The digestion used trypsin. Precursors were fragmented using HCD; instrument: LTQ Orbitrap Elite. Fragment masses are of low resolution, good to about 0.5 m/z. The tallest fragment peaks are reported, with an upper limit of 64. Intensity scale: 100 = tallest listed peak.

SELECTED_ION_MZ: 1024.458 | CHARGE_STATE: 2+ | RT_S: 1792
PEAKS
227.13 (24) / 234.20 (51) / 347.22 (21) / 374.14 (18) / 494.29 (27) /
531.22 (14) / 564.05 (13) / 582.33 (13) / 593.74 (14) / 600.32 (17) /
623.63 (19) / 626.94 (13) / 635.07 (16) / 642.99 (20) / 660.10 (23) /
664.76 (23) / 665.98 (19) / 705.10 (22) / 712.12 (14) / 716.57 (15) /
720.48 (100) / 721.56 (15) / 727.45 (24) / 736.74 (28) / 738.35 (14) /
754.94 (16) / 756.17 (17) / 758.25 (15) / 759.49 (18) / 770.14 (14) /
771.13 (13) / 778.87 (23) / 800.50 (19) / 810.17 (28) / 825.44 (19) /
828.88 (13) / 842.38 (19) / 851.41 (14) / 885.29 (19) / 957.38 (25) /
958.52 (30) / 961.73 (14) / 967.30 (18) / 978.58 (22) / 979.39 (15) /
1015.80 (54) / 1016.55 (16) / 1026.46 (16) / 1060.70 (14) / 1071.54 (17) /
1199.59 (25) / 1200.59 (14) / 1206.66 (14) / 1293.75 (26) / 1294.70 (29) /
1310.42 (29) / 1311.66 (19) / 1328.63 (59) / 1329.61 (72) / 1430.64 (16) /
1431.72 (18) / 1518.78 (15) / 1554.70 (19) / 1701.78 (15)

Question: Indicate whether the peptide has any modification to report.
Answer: No modifications to list.

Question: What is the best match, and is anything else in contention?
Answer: DAQDTSHSDIEEPEFISK (high)

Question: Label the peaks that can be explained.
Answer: 234.20 -> y2, 347.22 -> y3, 494.29 -> y4, 531.22 -> b5, 600.32 -> b6-18, 720.48 -> y6, 721.56 -> y6 iso1, 727.45 -> a7, 738.35 -> b7-17, 759.49 -> y13^2+, 810.17 -> y14^2+, 825.44 -> b8-17, 842.38 -> b8, 851.41 -> b15^2+, 957.38 -> b9, 967.30 -> y17^2+, 978.58 -> y8, 979.39 -> y8 iso1, 1015.80 -> prec-18^2+, 1199.59 -> b11, 1200.59 -> b11 iso1, 1206.66 -> y10, 1293.75 -> y11, 1328.63 -> b12, 1430.64 -> y12, 1554.70 -> b14, 1701.78 -> b15

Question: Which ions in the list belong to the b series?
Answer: b5, b8, b9, b11, b12, b14 and b15.

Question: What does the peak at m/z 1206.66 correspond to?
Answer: Identity of m/z 1206.66: y10 - the last 10 residues (DIEEPEFISK), charge 1+.

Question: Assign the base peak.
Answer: Peak m/z 720.48 -> y6: the last 6 residues (PEFISK), charge 1+.